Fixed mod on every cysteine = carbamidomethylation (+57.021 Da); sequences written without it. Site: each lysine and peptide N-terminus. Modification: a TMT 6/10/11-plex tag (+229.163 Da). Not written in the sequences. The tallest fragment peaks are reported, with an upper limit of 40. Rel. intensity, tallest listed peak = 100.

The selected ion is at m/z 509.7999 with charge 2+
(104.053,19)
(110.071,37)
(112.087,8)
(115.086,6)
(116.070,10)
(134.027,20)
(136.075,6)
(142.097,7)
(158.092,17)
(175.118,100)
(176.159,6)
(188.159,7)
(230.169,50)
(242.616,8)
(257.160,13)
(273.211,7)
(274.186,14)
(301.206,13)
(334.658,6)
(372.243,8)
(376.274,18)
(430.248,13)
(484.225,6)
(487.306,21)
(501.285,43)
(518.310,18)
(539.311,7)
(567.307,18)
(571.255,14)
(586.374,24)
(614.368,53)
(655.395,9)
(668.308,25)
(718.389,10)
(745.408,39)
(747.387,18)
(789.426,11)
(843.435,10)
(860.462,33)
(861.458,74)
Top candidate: AAEIMVR
Estimated probability: 99%
Modifications: only the fixed ones
Elemental formula: C41[13C]4H80N11[15N]O12S
Backbone bonds with an ion: 6 of 6
Protein: Tropomodulin (NEMVEDRAFT_v1g102755, A7S397)
Residues whose order the peaks leave open: none
Fragment ions:
104.05,imm. M
112.09,imm. R-NH3
158.09,y1-NH3
175.12,y1
230.17,tag ion
257.16,y2-NH3
273.21,a1
274.19,y2
301.21,b1
372.24,b2
501.29,b3
518.31,y4
586.37,a4
614.37,b4
718.39,y6
745.41,b5

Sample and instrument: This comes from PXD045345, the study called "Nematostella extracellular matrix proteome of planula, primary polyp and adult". Organism: Nematostella vectensis. Cleavage enzyme: trypsin. Measurements were performed with Q Exactive as the instrument.